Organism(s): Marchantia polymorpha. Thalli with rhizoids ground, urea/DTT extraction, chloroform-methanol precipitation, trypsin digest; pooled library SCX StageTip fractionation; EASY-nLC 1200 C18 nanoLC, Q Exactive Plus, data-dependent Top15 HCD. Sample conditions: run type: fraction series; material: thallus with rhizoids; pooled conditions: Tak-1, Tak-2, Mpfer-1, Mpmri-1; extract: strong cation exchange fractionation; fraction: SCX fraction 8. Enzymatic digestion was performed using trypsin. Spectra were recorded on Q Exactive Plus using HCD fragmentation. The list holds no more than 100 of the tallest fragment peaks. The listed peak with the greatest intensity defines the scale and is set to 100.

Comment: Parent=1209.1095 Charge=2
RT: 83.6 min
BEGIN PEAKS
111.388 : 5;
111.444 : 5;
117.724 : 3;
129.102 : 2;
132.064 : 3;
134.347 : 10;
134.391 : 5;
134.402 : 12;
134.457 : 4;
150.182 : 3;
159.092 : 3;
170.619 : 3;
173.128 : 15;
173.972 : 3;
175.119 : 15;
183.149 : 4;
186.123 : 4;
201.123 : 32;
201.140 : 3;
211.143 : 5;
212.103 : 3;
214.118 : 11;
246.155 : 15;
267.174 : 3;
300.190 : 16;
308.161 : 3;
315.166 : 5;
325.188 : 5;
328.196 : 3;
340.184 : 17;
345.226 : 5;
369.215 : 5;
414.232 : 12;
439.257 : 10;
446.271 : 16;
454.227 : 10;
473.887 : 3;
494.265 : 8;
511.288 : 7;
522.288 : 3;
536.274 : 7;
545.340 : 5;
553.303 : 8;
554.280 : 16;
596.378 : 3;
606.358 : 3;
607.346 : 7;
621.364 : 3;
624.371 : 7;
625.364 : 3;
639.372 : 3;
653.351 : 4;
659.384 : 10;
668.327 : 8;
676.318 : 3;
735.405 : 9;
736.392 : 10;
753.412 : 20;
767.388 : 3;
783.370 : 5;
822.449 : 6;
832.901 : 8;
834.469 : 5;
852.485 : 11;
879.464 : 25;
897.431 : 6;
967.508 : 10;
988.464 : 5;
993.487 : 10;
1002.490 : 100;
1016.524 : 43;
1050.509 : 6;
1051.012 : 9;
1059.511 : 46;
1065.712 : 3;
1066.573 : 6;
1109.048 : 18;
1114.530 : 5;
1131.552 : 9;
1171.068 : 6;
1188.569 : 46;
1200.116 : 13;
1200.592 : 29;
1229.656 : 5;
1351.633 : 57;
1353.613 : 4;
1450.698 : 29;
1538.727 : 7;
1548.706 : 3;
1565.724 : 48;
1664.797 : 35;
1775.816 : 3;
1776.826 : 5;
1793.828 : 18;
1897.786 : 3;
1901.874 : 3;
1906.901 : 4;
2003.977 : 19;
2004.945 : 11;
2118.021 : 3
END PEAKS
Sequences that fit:
  SLVNPLEVDVYGDHGYNVTVAR: almost certain
Modifications: none | Chemical formula: C107H165N29O35 | Monoisotopic mass: 2416.2023 Da | Share of listed intensity explained: 87% | Cleavages seen: 20 of 21 | Taxon: Marchantia polymorpha | Measured neutral mass: 2416.204 Da
Assigned peaks: a2 at 173.128, y1 at 175.119, int PL-CO at 183.149, int VN-CO at 186.123, b2 at 201.123, int PL at 211.143, int NP at 212.103, int VN at 214.118, y2 at 246.155, b3 at 300.190, int NVT at 315.166, int NPL at 325.188, y3-NH3 at 328.196, int PLE at 340.184, y3 at 345.226, b4 at 414.232, int PLEV at 439.257, y4 at 446.271, int NPLE at 454.227, b5-NH3 at 494.265, b5 at 511.288, y5 at 545.340, int PLEVD at 554.280, a6 at 596.378, b6-H2O at 606.358, b6-NH3 at 607.346, b6 at 624.371, int PLEVDV at 653.351, y6 at 659.384, y12++ at 676.318, b7-H2O at 735.405, b7-NH3 at 736.392, b7 at 753.412, y14++ at 783.370, y7 at 822.449, y15++ at 832.901, b8-H2O at 834.469, b8 at 852.485, y8 at 879.464, y16++ at 897.431, b9 at 967.508, y18-H2O++ at 993.487, y18++ at 1002.490, y9 at 1016.524, y19-H2O++ at 1050.509, y19-NH3++ at 1051.012, y19++ at 1059.511, b10 at 1066.573, y20++ at 1109.048, y10-NH3 at 1114.530, y10 at 1131.552, y11 at 1188.569, precursor-H2O++ at 1200.116, precursor-NH3++ at 1200.592, b11 at 1229.656, y12 at 1351.633, y13 at 1450.698, b14 at 1538.727, y14-NH3 at 1548.706, y14 at 1565.724, y15 at 1664.797, y16-H2O at 1775.816, y16-NH3 at 1776.826, y16 at 1793.828, y17 at 1906.901, y18 at 2003.977, y19 at 2118.021